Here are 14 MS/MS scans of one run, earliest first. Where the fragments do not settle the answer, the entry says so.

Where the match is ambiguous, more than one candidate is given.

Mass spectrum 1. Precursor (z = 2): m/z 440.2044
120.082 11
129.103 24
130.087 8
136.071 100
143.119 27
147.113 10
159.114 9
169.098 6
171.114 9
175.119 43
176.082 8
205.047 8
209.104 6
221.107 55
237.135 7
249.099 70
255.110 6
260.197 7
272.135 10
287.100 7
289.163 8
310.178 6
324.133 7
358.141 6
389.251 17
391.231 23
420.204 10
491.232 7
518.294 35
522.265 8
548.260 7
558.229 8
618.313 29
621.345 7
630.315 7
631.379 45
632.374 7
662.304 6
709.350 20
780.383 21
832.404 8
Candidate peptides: unknown
Neutral mass: 878.394 Da

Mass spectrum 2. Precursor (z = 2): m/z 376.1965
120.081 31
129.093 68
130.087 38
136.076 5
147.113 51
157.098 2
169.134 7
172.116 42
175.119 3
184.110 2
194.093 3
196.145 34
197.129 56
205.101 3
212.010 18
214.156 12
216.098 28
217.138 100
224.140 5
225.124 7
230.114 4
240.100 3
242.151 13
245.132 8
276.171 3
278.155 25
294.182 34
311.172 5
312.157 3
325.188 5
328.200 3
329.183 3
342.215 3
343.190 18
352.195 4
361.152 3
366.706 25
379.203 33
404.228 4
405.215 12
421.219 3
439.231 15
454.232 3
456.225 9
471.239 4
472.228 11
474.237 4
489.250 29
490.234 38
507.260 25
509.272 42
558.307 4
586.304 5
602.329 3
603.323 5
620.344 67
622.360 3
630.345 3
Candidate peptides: no reliable match
Neutral mass: 750.378 Da

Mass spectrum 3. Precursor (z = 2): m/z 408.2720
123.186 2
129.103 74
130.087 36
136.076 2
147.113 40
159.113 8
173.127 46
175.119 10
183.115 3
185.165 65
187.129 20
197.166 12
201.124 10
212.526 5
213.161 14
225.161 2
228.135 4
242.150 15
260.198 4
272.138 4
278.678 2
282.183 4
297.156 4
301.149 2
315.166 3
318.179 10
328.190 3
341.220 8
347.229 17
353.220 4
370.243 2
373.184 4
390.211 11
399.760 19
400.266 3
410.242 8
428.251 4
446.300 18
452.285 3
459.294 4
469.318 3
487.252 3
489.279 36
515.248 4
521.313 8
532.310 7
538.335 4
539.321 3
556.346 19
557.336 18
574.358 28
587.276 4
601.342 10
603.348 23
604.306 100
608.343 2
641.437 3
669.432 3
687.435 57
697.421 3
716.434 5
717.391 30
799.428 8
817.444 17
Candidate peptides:
1) KLAIKDK - 0.30
2) anything else - 0.70
Neutral mass: 814.529 Da
Ion assignments: 129.103 = y1-H2O, 130.087 = y1-NH3, 147.113 = y1, 225.161 = b2-NH3, 278.678 = y5-H2O++, 399.760 = parent-NH3++, 428.251 = internal-AIKD, 556.346 = y5-H2O, 557.336 = y5-NH3, 574.358 = y5, 641.437 = a6, 669.432 = b6, 687.435 = y6
Another precursor seems to contribute: VLDVTNR (2+, m/z 408.73): 175.119 = y1, 213.161 = b2, 328.190 = b3, 390.211 = y3, 489.279 = y4, 604.306 = y5, 717.391 = y6

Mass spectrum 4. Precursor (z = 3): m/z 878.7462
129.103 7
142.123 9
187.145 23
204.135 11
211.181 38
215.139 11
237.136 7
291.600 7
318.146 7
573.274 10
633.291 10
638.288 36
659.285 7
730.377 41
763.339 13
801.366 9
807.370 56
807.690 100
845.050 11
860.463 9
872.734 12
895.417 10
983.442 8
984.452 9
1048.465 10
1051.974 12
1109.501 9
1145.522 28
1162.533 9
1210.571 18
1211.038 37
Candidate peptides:
1) LTPGYHGFHVHENPSC[+57.0215]APGEKDGK - 0.90
Mods: carbamidomethylation on C16
Neutral mass: 2633.217 Da
Ion assignments: 129.103 = y1-H2O, 187.145 = a2, 204.135 = y2, 215.139 = b2, 318.146 = internal-PGY, 573.274 = y11++, 730.377 = y7, 763.339 = y14++, 807.370 = y22+++, 872.734 = parent-H2O+++, 983.442 = y18++, 1048.465 = y10, 1051.974 = y19++, 1145.522 = y11

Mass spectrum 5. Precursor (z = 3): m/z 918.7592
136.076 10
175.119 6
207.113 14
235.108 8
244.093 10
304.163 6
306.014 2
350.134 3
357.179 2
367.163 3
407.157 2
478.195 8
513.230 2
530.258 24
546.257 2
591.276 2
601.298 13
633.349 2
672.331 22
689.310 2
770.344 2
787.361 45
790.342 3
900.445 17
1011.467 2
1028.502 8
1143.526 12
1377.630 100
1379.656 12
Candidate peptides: unidentified
Neutral mass: 2753.256 Da

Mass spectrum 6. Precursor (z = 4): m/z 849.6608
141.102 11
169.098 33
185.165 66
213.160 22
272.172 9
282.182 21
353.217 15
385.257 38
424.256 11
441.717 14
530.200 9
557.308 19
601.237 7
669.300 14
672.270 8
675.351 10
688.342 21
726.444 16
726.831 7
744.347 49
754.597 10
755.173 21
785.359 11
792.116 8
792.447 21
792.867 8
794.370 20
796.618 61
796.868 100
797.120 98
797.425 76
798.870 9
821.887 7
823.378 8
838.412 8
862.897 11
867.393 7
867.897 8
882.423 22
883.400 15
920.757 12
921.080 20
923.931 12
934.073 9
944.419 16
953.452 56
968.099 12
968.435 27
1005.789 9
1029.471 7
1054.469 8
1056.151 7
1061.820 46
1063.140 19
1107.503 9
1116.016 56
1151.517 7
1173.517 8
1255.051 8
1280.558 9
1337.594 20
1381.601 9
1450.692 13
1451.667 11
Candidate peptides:
1) IVPALAAGGHYDPGNTHHHLGPEGDGHMGDLPR - 0.99
Mods: none
Neutral mass: 3394.614 Da
Ion assignments: 141.102 = internal-PA-CO, 169.098 = internal-PA, 185.165 = a2, 213.160 = b2, 272.172 = y2, 282.182 = internal-PAL, 353.217 = internal-PALA, 385.257 = y3, 424.256 = internal-PALAA, 441.717 = y8++, 557.308 = y5, 669.300 = y13++, 688.342 = y6, 744.347 = y21+++, 785.359 = y15-H2O++, 794.370 = y15++, 796.618 = y31++++, 796.868 = y31++++ isotope, 797.120 = y31++++ 2nd isotope, 862.897 = y16++, 882.423 = y8, 920.757 = y26+++, 944.419 = y27+++, 968.099 = y28+++, 968.435 = y28+++ isotope, 1005.789 = y29+++, 1029.471 = y30+++, 1054.469 = y10, 1061.820 = y31+++, 1107.503 = y21-NH3++, 1116.016 = y21++, 1173.517 = y22++, 1255.051 = y23++, 1280.558 = y12, 1337.594 = y13, 1450.692 = y14, 1451.667 = y28++

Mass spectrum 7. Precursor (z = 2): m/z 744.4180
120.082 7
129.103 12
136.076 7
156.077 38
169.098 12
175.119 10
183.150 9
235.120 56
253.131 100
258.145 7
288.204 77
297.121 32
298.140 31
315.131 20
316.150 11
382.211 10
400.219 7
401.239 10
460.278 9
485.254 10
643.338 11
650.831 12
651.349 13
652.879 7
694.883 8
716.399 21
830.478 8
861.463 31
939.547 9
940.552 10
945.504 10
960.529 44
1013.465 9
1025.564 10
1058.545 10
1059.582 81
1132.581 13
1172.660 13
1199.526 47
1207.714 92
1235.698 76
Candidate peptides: unknown
Neutral mass: 1486.821 Da

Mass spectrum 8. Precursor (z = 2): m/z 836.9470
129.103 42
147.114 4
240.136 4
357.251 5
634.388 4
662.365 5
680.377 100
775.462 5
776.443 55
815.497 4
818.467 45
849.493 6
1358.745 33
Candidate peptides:
1) GEKPTSTLMELEPLK - 0.60
2) anything else - 0.40
Neutral mass: 1671.879 Da
Ion assignments: 129.103 = y1-H2O, 147.114 = y1, 357.251 = y3, 1358.745 = y12

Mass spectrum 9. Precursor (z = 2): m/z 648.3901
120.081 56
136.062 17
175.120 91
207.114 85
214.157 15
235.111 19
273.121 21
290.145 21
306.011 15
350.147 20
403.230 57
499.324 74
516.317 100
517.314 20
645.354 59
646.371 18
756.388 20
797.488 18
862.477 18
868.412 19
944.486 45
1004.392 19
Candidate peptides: no reliable match
Neutral mass: 1294.766 Da

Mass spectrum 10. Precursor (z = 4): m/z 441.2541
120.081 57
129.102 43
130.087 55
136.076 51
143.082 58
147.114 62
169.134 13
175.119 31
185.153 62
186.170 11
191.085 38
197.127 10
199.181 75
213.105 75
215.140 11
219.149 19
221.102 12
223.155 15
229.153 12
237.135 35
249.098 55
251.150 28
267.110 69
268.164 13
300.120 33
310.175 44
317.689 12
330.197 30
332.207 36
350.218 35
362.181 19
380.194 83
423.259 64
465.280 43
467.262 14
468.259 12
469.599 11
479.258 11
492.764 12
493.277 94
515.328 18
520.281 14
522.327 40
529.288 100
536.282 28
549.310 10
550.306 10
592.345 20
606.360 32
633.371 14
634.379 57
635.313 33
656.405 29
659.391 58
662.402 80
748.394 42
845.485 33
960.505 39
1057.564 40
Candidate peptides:
1) LLEHIVPDSVHVLYK - 0.99
Mods: none
Neutral mass: 1760.987 Da
Ion assignments: 129.102 = y1-H2O, 130.087 = y1-NH3, 136.076 = Imm-Y, 147.114 = y1, 199.181 = a2, 300.120 = internal-PDS, 310.175 = y2, 330.197 = y5++, 350.218 = internal-HIV, 362.181 = internal-LEH-H2O, 380.194 = internal-LEH, 423.259 = y3, 465.280 = a4, 469.599 = y12+++, 479.258 = internal-EHIV, 493.277 = b4, 520.281 = y9-H2O++, 522.327 = y4, 529.288 = y9++, 550.306 = y14+++, 606.360 = b5, 635.313 = internal-PDSVHV, 659.391 = y5, 845.485 = y7, 960.505 = y8, 1057.564 = y9

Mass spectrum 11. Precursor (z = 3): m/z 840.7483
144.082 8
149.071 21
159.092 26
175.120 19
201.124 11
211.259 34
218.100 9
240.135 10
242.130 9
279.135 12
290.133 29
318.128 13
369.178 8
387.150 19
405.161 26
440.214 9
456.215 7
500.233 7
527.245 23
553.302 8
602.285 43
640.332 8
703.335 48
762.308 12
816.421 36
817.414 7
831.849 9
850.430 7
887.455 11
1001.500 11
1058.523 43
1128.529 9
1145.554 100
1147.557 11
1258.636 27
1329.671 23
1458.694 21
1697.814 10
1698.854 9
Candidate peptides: no reliable match
Neutral mass: 2519.223 Da

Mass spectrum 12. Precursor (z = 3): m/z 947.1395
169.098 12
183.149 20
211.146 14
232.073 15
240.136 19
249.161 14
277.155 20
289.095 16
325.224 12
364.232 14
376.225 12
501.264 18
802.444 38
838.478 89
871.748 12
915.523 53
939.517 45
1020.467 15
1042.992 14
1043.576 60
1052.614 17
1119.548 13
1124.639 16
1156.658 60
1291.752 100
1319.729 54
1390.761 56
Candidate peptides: none found
Neutral mass: 2838.397 Da

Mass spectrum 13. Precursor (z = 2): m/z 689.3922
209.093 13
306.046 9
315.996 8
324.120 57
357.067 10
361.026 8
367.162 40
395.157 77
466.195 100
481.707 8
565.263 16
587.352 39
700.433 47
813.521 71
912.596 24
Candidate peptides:
1) [-17.0265]-QPDAAVLIAANALK - 0.99
Mods: cyclisation to pyroglutamate on the N-terminus
Neutral mass: 1376.770 Da
Ion assignments: 209.093 = b2, 324.120 = b3, 367.162 = a4, 395.157 = b4, 466.195 = b5, 565.263 = b6, 587.352 = y6, 700.433 = y7, 813.521 = y8, 912.596 = y9

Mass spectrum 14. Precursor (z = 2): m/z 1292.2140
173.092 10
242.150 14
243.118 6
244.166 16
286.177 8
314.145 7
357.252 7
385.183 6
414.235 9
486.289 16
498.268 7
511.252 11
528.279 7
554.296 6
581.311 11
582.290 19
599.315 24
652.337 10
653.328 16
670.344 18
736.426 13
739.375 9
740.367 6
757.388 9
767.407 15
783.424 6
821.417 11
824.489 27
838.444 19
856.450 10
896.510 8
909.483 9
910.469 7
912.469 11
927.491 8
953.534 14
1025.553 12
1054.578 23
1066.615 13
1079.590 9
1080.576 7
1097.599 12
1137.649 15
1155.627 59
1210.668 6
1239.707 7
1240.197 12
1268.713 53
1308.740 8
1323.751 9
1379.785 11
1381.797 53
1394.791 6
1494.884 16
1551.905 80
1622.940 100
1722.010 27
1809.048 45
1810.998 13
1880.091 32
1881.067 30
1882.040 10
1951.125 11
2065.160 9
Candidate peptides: no confident match
Neutral mass: 2582.413 Da

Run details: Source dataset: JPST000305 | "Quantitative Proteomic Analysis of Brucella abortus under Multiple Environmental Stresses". The sample derives from Brucella abortus. Conditions of this sample: strain: 104-M; material: cells. Enzymatic digestion was performed using trypsin. Instrument = Q Exactive.